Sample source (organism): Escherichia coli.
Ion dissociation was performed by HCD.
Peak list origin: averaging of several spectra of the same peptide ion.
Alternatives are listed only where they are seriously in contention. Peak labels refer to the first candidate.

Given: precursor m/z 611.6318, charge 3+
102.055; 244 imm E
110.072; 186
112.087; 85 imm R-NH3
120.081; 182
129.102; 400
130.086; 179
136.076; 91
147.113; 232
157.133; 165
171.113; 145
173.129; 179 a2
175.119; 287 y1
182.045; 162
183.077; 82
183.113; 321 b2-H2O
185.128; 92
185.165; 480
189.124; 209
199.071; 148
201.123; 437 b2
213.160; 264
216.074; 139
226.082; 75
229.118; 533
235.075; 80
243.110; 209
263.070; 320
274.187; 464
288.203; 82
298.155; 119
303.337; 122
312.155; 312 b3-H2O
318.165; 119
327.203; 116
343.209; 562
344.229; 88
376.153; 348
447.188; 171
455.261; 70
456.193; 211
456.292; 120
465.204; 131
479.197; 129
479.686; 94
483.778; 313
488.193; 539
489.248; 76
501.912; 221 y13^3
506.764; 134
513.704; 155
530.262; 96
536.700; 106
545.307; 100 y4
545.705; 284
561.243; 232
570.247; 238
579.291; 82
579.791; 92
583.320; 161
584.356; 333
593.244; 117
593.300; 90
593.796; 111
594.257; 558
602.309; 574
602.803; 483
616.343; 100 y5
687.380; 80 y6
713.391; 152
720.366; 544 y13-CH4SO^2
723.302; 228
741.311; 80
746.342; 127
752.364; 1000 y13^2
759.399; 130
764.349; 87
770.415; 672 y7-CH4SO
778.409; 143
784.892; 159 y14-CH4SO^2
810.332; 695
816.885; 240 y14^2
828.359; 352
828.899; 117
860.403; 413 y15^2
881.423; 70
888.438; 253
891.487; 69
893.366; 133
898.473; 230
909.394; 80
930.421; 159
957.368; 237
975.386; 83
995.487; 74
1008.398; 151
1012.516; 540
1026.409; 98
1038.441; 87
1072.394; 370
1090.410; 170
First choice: LSEPADRETM(+15.99)AAELQR 90%
Molecular formula: C74H125N23O29S; Theoretical neutral mass: 1831.8734 Da; Order not fixed by the main ion series: P4-M10, E13-Q15